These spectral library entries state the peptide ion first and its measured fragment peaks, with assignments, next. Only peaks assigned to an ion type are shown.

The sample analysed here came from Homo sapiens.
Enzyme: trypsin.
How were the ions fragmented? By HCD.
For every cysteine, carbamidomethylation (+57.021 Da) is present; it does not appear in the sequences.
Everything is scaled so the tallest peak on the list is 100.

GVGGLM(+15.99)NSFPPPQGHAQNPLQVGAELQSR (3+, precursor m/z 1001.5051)
'375.170' '2' (internal LM(+15.99)N)
'467.266' '4' (b6-CH4SO)
'503.289' '5' (y4)
'614.308' '2' (internal PPPQGH)
'628.274' '2' (b7-NH3)
'714.323' '2' (b8-H2O)
'715.310' '2' (b8-NH3)
'732.338' '2' (b8)
'760.396' '18' (y7)
'815.404' '2' (b9-CH4SO)
'824.428' '2' (y15++)
'859.470' '10' (y8)
'861.395' '5' (b9-H2O)
'862.382' '6' (b9-NH3)
'879.400' '5' (b9)
'965.504' '14' (y18++)
'987.527' '6' (y9)
'1014.033' '27' (y19++)
'1054.050' '8' (y20-NH3++)
'1062.556' '100' (y20++)
'1136.095' '10' (y21++)
'1197.662' '18' (y11)
'1236.629' '6' (y23++)
'1310.144' '2' (y24++)
'1311.690' '11' (y12)
'1439.766' '4' (y13)
'1510.797' '4' (y14)
P(correct): 0.99

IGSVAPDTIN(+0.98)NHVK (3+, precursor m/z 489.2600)
'110.072' '62' (immonium H)
'129.102' '100' (y1-H2O)
'130.086' '27' (y1-NH3)
'143.118' '31' (a2)
'147.112' '29' (y1)
'171.112' '24' (b2)
'226.118' '60' (internal GSV-H2O)
'240.134' '21' (b3-H2O)
'244.128' '9' (internal GSV)
'258.146' '10' (b3)
'367.135' '22' (internal N(+0.98)NH)
'466.207' '9' (internal N(+0.98)NHV)
'497.280' '29' (y4)
'612.309' '44' (y5)
'725.392' '9' (y6)
'1038.521' '9' (y9)
P(correct): 0.95

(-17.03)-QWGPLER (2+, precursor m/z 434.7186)
'127.086' '14' (internal GP-CO)
'155.081' '13' (internal GP)
'159.091' '4' (immonium W)
'175.119' '34' (y1)
'248.647' '3' (y4-H2O++)
'257.652' '50' (y4++)
'270.123' '42' (a2)
'280.107' '12' (b2-H2O)
'286.164' '16' (y5++)
'287.134' '3' (y2-NH3)
'298.118' '15' (b2)
'304.161' '47' (y2)
'340.186' '2' (internal PLE)
'417.244' '57' (y3)
'424.198' '3' (a4)
'452.192' '4' (b4)
'514.297' '45' (y4)
'553.309' '4' (y5-H2O)
'554.295' '5' (y5-NH3)
'571.318' '100' (y5)
P(correct): 0.99